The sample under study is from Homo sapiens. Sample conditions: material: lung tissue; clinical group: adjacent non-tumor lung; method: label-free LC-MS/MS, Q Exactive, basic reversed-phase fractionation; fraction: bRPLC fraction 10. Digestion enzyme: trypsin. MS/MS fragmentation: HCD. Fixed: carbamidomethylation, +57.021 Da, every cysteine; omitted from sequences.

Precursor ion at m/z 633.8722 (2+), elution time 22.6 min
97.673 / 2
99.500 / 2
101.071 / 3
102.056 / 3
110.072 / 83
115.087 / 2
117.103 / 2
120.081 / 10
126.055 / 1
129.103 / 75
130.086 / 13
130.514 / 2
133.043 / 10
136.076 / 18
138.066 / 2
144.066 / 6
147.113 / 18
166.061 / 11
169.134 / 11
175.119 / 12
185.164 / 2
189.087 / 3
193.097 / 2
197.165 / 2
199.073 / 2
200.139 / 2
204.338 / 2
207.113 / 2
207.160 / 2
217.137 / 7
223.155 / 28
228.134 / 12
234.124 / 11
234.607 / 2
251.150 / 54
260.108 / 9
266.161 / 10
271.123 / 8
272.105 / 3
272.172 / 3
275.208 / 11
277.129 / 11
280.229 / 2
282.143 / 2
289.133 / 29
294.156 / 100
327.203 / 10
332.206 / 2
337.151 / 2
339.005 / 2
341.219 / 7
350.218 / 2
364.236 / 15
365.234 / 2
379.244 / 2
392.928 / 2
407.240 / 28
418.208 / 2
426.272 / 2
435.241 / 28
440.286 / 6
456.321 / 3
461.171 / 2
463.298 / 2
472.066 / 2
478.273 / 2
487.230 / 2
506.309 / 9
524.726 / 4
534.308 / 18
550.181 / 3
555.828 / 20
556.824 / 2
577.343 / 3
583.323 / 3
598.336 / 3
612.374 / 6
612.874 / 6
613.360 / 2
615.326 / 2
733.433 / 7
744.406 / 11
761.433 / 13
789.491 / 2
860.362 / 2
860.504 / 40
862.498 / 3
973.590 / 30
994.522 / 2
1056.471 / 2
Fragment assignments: 147.113 (y1), 275.208 (y2), 435.241 (y3), 534.308 (y4), 761.433 (y6), 860.504 (y7), 973.590 (y8), 555.828 (y9++), 294.156 (b2), 407.240 (b3), 506.309 (b4), 733.433 (b6), 130.086 (y1-NH3), 418.208 (y3-NH3), 744.406 (y6-NH3), 129.103 (a1), 266.161 (a2), 379.244 (a3), 200.139 (int. VQ-CO), 223.155 (int. HI-CO), 228.134 (int. VQ), 251.150 (int. HI), 260.108 (int. VC), 289.133 (int. CK), 327.203 (int. VQV), 341.219 (int. IVQ), 350.218 (int. HIV), 426.272 (int. VQVV), 440.286 (int. IVQV), 487.230 (int. QVVC), 101.071 (imm. Q), 110.072 (imm. H), 133.043 (imm. C(cam))
Candidate sequences:
1) (+43.01)-LHIVQVVCKK [99%]
Formula: C56H99N17O14S
Mass error: +1.6 ppm
Bonds covered: 8 of 9
Organism: Homo sapiens